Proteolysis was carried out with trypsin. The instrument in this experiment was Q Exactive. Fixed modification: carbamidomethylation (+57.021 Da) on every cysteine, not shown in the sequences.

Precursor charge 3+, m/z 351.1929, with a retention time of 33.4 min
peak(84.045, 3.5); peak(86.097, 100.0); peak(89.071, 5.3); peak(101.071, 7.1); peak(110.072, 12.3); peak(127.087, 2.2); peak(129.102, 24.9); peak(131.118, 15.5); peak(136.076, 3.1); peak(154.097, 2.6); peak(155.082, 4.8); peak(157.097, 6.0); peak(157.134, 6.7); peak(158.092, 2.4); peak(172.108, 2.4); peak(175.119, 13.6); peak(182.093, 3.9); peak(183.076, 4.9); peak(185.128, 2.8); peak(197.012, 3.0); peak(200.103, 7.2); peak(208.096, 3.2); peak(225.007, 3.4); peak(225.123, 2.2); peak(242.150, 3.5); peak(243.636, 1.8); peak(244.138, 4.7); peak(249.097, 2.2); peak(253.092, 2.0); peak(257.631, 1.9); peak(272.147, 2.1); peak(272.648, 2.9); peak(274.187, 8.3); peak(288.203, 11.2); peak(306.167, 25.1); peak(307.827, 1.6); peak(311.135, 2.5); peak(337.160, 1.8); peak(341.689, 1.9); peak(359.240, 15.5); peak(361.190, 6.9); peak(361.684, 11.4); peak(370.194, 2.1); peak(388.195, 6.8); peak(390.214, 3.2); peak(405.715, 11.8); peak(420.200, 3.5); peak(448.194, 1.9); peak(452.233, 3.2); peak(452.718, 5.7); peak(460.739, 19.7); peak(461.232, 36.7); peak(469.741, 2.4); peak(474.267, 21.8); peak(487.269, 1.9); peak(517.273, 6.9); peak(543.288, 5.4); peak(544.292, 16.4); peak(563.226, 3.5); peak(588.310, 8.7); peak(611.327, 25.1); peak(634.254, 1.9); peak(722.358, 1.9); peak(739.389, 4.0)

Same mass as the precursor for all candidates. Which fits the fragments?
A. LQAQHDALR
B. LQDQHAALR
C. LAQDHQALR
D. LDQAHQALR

A. Tally of matched b and y ions: 11 for A, 6 for B, 7 for C and 4 for D.

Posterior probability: 99%
Peak annotations: 84.045: immonium Q-NH3 | 86.097: immonium L/I | 101.071: immonium Q | 110.072: immonium H | 157.134: int AL-CO | 158.092: y1-NH3 | 172.108: int QA-CO | 175.119: y1 | 185.128: int AL | 200.103: int QA | 225.123: b2-NH3 | 242.150: b2 | 253.092: int HD | 288.203: y2 | 306.167: y5++ | 337.160: int AQH | 359.240: y3 | 361.190: y6-H2O++ | 361.684: y6-NH3++ | 370.194: y6++ | 405.715: y7++ | 460.739: y8-H2O++ | 461.232: y8-NH3++ | 469.741: y8++ | 474.267: y4 | 611.327: y5 | 722.358: y6-NH3 | 739.389: y6